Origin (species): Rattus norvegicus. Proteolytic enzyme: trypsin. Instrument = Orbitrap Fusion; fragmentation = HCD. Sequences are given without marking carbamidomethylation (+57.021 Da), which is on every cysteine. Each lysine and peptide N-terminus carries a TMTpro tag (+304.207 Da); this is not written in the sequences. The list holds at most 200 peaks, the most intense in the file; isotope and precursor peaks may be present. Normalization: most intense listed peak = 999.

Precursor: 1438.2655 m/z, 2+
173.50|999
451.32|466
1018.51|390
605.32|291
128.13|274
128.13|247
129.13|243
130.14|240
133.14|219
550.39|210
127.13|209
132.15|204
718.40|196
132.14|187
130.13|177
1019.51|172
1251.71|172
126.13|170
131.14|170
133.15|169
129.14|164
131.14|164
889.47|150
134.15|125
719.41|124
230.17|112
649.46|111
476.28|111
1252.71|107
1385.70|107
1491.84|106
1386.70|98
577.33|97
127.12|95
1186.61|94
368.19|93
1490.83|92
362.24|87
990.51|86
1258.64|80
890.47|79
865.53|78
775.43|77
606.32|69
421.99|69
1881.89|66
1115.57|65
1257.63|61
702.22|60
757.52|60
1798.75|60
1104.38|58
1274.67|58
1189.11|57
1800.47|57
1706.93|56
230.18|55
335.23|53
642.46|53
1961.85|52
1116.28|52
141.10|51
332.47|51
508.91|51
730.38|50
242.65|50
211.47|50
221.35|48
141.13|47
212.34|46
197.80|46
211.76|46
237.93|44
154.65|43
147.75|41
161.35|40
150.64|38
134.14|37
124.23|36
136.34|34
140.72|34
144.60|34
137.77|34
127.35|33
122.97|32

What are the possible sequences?
GNELGNEPAAQPAAPSTTSEVVK
Estimated probability: 99%

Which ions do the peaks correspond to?
451.32 y1 | 1018.51 b7 | 605.32 b3 | 128.13 reporter ion | 128.13 reporter ion | 129.13 reporter ion | 130.14 reporter ion | 133.14 reporter ion | 550.39 y2 | 127.13 reporter ion | 132.15 reporter ion | 718.40 b4 | 132.14 reporter ion | 130.13 reporter ion | 1019.51 b7 iso1 | 1251.71 y9 | 126.13 reporter ion | 131.14 reporter ion | 133.15 reporter ion | 129.14 reporter ion | 131.14 reporter ion | 889.47 b6 | 134.15 reporter ion | 719.41 b4 iso1 | 649.46 y3 | 476.28 b2 | 1252.71 y9 iso1 | 1385.70 b11 | 1491.84 y12 iso1 | 1386.70 b11 iso1 | 577.33 a3 | 127.12 reporter ion | 1186.61 b9 | 368.19 int(PAAQ) | 1490.83 y12 | 362.24 b1 | 990.51 a7 | 1258.64 b10 iso1 | 890.47 b6 iso1 | 865.53 y5 | 775.43 b5 | 606.32 b3 iso1 | 1115.57 b8 | 1257.63 b10 | 134.14 reporter ion

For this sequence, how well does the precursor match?
A theoretical m/z of 1438.2683 puts the error at -1.9 ppm.

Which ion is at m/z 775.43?
m/z 775.43 is identified as b5, representing the first 5 residues (GNELG), charge 1+.